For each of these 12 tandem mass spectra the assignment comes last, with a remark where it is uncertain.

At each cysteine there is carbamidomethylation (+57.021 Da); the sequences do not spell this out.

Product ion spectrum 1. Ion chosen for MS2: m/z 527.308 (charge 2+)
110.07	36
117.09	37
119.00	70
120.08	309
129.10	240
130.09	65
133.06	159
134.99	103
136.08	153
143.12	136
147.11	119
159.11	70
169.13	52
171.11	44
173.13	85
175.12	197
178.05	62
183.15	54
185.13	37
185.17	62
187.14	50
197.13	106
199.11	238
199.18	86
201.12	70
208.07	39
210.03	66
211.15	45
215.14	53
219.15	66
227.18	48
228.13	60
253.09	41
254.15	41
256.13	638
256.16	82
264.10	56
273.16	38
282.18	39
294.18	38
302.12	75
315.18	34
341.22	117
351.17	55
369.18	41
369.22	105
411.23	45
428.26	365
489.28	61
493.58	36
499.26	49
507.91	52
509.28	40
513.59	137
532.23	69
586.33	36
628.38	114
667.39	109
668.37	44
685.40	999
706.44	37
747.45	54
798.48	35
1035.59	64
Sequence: unknown

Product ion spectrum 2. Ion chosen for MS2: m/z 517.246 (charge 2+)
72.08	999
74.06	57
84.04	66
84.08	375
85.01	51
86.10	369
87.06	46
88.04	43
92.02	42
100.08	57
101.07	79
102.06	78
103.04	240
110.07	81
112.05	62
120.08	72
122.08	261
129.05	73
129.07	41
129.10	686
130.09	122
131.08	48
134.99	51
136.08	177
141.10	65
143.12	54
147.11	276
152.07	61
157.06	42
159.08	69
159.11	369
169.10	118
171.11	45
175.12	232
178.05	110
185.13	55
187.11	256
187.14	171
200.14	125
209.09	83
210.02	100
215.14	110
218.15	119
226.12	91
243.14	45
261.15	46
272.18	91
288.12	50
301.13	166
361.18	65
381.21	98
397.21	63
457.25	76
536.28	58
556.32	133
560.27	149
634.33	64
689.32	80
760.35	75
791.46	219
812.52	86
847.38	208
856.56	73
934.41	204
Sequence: unidentified

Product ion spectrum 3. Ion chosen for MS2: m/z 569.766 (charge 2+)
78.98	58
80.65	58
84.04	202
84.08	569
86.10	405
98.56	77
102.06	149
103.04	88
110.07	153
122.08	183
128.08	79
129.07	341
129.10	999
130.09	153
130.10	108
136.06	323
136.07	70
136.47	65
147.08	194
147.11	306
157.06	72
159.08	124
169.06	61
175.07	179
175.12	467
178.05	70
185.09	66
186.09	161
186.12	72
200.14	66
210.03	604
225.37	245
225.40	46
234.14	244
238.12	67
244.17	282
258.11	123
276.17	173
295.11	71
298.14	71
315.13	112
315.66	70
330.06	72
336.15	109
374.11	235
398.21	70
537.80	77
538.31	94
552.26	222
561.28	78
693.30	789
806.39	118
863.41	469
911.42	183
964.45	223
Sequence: SSTGLSENESK
Conf.: 98%
Formula: C44H75N13O22 | Explained intensity: 49% | Cleavages seen: 6 of 10 | Protein match: Cell division control protein 15 (CDC15, P27636) | Organism: Saccharomyces cerevisiae | Stretches of unproven order: S6-E9
Peak labels:
| m/z | ion |
|---|---|
| 129.10 | y1-H2O+ |
| 693.30 | y6+ |
| 84.08 | imm(K-NH3) |
| 863.41 | y8+ |
| 86.10 | imm(L/I) |
| 147.11 | y1+ |
| 234.14 | y2+ |
| 964.45 | y9+ |
| 84.04 | imm(E-H2O) |
| 147.08 | a2+ |
| 175.07 | b2+ |
| 130.09 | y1-NH3+ |
| 102.06 | imm(E) |
| 258.11 | b3-H2O+ |
| 806.39 | y7+ |
| 315.13 | b4-H2O+ |
| 157.06 | b2-H2O+ |

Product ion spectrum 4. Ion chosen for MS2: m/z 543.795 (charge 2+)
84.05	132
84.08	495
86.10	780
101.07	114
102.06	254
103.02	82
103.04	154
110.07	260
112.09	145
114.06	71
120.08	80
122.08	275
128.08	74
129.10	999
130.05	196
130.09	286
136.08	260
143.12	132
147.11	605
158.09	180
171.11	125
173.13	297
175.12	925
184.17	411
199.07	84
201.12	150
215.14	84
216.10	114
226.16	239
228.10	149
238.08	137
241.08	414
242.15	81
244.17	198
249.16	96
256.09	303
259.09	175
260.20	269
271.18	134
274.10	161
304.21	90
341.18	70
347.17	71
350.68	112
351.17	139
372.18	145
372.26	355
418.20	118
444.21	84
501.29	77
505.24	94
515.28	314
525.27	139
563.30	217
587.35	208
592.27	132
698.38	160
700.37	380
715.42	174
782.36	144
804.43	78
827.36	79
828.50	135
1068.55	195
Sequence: [Acetyl]-SELQSQPKK
Conf.: 85%
Next best: another sequence or form (confidence 15%)
Formula: C46H79N13O17 | Explained intensity: 41% | Cleavages seen: 6 of 8 | Protein match: NADPH-dependent 1-acyldihydroxyacetone phosphate reductase (AYR1, P40471) | Organism: Saccharomyces cerevisiae | Stretches of unproven order: S5-Q6, P7-K8
Peak labels:
| m/z | ion |
|---|---|
| 129.10 | y1-H2O+ |
| 86.10 | imm(L/I) |
| 147.11 | y1+ |
| 84.08 | imm(K-NH3) |
| 241.08 | b2-H2O+ |
| 372.26 | y3+ |
| 130.09 | y1-NH3+ |
| 102.06 | a1+ |
| 587.35 | y5+ |
| 130.05 | b1+ |
| 259.09 | b2+ |
| 715.42 | y6+ |
| 698.38 | y6-NH3+ |
| 372.18 | b3+ |
| 828.50 | y7+ |
| 84.05 | imm(E-H2O) |
| 101.07 | imm(Q) |
| 242.15 | y4-NH3++ |

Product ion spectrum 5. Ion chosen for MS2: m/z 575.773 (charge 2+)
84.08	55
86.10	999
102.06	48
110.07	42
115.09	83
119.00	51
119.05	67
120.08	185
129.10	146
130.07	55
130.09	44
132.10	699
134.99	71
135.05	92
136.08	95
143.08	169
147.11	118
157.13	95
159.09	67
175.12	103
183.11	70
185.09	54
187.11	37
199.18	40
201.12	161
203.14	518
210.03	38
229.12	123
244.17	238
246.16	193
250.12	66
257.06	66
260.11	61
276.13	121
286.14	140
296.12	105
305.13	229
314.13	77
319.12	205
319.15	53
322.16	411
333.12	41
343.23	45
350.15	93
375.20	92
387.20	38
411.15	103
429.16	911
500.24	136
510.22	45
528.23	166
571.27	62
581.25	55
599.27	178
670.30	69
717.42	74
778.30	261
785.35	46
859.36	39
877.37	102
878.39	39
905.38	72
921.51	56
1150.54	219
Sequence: no peptide assigned

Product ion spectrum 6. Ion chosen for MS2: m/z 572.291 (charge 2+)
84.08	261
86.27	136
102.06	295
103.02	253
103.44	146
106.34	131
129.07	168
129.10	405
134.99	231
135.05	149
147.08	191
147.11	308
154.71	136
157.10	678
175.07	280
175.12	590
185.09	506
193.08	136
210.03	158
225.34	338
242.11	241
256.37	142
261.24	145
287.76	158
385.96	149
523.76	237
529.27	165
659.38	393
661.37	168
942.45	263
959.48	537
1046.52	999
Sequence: unassigned

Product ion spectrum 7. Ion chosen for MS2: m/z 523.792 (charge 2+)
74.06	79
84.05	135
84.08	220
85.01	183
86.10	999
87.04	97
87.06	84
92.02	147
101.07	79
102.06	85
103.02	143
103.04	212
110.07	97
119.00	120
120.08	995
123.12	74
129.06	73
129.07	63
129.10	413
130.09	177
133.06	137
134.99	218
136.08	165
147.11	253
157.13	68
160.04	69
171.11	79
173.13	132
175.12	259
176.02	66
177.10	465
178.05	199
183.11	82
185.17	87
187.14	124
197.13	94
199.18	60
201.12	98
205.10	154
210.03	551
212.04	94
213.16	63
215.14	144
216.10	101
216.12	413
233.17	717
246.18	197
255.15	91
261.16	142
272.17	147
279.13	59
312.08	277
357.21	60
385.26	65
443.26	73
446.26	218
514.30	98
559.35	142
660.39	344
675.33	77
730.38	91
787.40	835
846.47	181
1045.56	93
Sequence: none found

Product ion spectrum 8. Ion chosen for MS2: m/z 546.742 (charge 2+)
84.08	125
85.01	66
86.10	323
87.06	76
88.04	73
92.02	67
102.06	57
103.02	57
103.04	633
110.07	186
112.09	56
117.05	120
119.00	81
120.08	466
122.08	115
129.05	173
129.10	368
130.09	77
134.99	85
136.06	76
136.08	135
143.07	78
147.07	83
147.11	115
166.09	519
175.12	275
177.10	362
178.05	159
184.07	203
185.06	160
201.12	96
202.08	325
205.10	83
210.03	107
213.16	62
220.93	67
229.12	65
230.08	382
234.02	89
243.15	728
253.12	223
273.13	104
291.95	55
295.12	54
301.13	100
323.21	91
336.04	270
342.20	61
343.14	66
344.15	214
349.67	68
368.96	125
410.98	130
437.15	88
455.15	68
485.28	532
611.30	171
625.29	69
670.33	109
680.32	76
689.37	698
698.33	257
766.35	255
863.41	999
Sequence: no peptide assigned

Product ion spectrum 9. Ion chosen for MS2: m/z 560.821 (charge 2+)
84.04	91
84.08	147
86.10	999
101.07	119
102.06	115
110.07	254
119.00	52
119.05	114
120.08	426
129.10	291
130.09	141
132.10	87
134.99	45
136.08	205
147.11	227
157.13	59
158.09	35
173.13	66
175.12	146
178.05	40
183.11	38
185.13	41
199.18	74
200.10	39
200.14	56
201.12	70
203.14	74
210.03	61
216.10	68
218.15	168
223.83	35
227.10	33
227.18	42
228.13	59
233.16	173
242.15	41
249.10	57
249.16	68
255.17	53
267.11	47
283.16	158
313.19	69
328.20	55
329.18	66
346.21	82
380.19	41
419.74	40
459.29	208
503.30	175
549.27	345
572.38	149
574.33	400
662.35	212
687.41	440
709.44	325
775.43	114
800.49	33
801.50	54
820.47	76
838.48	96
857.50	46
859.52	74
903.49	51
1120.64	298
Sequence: TVYGGAAAVLAK
Conf.: 55%
Next best: another sequence or form (confidence 45%)
Peak labels:
| m/z | ion |
|---|---|
| 86.10 | imm(L/I) |
| 549.27 | b6+ |
| 1120.64 | precursor+ |
| 129.10 | y1-H2O+ |
| 147.11 | y1+ |
| 136.08 | imm(Y) |
| 218.15 | y2+ |
| 572.38 | y6+ |
| 84.08 | imm(K-NH3) |
| 130.09 | y1-NH3+ |
| 201.12 | b2+ |
| 313.19 | int(AAAV) |
| 173.13 | a2+ |
| 200.14 | y2-H2O+ |
| 903.49 | b10+ |
| 242.15 | int(AAV) |
| 200.10 | int(GAA) |
| 183.11 | b2-H2O+ |

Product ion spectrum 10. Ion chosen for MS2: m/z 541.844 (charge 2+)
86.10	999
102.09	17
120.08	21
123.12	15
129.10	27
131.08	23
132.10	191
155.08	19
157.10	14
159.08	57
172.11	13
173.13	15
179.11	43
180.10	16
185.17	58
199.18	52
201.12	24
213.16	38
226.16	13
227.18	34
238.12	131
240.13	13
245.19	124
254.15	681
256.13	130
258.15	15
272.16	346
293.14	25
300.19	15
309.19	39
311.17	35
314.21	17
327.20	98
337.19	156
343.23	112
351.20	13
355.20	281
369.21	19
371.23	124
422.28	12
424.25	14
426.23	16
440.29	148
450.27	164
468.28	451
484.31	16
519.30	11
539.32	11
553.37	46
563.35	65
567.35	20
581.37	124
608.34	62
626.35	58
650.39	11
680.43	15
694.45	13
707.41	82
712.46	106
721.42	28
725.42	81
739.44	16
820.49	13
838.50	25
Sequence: unassigned

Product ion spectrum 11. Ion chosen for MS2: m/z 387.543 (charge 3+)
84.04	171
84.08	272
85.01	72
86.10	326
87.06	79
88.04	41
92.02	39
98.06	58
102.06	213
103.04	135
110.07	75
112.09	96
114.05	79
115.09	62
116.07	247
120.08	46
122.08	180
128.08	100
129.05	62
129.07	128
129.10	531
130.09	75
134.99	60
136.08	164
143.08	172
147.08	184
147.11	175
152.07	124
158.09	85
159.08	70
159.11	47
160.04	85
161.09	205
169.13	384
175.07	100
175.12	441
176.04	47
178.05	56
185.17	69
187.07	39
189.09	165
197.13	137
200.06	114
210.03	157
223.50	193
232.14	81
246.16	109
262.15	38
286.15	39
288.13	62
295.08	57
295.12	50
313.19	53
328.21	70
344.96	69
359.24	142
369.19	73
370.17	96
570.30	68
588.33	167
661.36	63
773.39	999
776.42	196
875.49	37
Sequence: no reliable match

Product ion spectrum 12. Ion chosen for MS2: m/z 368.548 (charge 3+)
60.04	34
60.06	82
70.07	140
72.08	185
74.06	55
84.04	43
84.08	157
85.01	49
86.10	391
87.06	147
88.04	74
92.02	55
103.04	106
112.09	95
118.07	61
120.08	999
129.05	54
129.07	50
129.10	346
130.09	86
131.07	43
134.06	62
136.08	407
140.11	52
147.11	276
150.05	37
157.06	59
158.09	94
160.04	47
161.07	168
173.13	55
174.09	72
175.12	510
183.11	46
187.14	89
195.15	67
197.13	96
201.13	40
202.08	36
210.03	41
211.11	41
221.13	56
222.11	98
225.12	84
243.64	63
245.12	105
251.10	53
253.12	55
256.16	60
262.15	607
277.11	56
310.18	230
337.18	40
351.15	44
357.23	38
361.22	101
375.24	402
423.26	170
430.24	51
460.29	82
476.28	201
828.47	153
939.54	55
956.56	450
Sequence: unidentified

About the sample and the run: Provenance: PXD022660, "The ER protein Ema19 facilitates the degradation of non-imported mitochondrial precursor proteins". Species in the dataset: Chlamydomonas reinhardtii and Saccharomyces cerevisiae. The study asks how the ER membrane protein Ema19 affects the fate of mitochondrial precursor proteins that fail to be imported in yeast. Cleavage enzyme: trypsin. Data were collected on Q Exactive HF. Processing: isotope clusters collapsed and converted to charge 1; other peaks left as measured.